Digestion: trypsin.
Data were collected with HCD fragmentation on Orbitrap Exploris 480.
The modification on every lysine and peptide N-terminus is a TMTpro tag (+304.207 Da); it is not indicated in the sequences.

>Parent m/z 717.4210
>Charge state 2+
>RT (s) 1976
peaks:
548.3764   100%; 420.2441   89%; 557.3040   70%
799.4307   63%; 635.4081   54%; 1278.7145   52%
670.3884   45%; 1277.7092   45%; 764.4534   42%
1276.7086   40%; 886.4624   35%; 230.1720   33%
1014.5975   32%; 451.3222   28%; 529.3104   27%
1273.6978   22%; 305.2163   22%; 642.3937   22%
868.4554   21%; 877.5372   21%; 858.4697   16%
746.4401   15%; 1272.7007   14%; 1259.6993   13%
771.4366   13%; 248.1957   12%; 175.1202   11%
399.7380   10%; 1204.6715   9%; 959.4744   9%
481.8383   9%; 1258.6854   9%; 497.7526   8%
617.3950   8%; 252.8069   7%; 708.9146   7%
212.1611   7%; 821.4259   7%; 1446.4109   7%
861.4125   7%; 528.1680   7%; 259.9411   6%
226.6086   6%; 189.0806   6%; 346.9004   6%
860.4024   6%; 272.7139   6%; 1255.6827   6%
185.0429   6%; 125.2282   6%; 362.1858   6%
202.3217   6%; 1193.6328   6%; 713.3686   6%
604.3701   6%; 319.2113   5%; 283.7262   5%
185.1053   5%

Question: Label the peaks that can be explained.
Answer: 305.22 cleaved tag; 420.24 b1; 451.32 y1; 529.31 a2; 548.38 y2; 557.30 b2; 617.40 y3-H2O; 635.41 y3; 642.39 a3; 670.39 b3; 746.44 y4-H2O; 764.45 y4; 771.44 a4; 799.43 b4; 858.47 a5; 868.46 b5-H2O; 877.54 y5; 886.46 b5; 1014.60 y6

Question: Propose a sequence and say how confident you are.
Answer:
  DHIESPK (almost certain)

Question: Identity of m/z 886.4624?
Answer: m/z 886.4624 is assigned as b5, that is, the first 5 residues (DHIES), charge 1+.

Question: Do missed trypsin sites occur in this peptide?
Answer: Missed cleavages: none.